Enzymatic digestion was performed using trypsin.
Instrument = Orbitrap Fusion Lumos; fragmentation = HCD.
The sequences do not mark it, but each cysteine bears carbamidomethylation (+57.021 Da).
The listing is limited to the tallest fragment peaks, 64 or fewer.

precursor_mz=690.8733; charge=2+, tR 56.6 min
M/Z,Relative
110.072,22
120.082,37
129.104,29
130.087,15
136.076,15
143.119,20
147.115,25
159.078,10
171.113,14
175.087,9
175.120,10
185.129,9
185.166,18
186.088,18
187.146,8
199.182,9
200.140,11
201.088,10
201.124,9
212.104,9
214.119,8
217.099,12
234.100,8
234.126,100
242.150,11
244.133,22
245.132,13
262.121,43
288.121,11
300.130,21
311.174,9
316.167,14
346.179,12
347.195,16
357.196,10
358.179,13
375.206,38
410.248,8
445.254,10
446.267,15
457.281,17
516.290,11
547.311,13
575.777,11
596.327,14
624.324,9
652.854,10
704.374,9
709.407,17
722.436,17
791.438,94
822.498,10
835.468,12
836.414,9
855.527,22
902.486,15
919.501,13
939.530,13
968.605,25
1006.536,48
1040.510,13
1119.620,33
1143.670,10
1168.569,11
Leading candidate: NFLSQPFTVAEK - 0.90
Mods: none | Elemental formula: C64H97N15O19 | Monoisotopic mass: 1379.7085 Da | Matched intensity: 55% | Backbone bonds with an ion: 8 of 11 | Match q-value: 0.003 | Measured neutral mass: 1379.732 Da
Marked peaks: 147.12 is y1 | 347.20 is y3 | 446.27 is y4 | 547.31 is y5 | 791.44 is y7 | 919.50 is y8 | 1006.54 is y9 | 1119.62 is y10 | 262.12 is b2 | 375.21 is b3 | 129.10 is y1-H2O | 130.09 is y1-NH3 | 357.20 is b3-H2O | 358.18 is b3-NH3 | 234.13 is a2 | 143.12 is VA-CO internal | 171.11 is VA internal | 201.09 is AE internal | 201.12 is LS internal | 245.13 is PF internal | 346.18 is PFT internal | 516.29 is PFTVA internal | 120.08 is imm(F)